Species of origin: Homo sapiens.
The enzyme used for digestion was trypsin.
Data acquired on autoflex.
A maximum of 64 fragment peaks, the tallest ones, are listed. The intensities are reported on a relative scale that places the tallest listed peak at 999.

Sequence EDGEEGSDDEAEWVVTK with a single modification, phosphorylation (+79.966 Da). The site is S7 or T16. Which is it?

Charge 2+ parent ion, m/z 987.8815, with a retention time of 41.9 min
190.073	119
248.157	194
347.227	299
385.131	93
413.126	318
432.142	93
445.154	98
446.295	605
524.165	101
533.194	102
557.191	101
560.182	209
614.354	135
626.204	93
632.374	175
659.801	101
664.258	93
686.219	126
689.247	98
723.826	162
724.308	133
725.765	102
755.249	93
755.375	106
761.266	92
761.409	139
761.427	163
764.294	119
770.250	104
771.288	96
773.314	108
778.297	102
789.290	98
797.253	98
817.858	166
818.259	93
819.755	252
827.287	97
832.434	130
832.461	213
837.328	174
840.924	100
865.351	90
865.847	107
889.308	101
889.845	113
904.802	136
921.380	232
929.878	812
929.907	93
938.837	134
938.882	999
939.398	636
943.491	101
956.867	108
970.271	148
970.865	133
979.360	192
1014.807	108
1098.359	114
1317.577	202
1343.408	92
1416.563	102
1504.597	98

The peptide is EDGEEGS[+79.9663]DDEAEWVVTK, with the modification on S7. y3 at 347.227, y4 at 446.295 and y7 at 832.461 will fit S7 but will not fit T16.

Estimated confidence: 99%
Labelled peaks:
- y2, 248.157
- y3, 347.227
- b4-H2O, 413.126
- int. DEAE, 445.154
- y4, 446.295
- b5, 560.182
- y5, 632.374
- b7-H3PO4, 686.219
- y13-H3PO4²⁺, 723.826
- y13-NH3²⁺, 764.294
- y7, 832.461
- y14²⁺, 837.328
- y15²⁺, 865.847
- prec-H3PO4²⁺, 938.882
- y8-H2O, 943.491
- prec-NH3²⁺, 979.360
- y12-H3PO4, 1317.577